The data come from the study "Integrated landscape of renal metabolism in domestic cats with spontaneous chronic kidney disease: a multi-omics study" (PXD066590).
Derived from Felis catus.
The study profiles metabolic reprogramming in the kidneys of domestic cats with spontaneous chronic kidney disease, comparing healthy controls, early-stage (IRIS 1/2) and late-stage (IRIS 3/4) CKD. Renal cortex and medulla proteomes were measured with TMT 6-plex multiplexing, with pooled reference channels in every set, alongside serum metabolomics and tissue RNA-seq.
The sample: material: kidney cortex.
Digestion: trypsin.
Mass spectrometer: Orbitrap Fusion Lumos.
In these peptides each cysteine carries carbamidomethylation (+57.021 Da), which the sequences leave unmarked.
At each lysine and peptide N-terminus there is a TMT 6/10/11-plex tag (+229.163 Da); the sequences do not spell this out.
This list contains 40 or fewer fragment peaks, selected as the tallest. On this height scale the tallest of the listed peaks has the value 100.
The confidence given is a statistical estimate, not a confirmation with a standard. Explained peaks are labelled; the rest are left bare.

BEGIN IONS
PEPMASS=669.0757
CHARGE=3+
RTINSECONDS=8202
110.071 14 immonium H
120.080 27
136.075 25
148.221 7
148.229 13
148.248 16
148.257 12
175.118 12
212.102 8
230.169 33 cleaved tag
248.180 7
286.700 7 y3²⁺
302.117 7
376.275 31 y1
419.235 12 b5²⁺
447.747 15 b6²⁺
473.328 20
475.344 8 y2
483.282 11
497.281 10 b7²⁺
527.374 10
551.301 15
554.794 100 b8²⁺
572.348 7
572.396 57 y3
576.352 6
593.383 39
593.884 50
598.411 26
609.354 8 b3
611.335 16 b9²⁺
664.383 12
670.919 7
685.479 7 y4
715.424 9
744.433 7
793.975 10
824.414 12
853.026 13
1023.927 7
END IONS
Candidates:
1) LEHIDGVDLVIPVK (prob. 99%)
Modified residues: only the fixed ones; Elemental formula: C87[13C]8H159N19[15N]2O25; Monoisotopic mass: 2004.2025 Da; Share of listed intensity explained: 45%; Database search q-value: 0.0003; Protein match: Pseudouridine synthase RsuA/RluA-like domain-containing protein (RPUSD3, A0ABI7WZ21); Position in protein: 185-198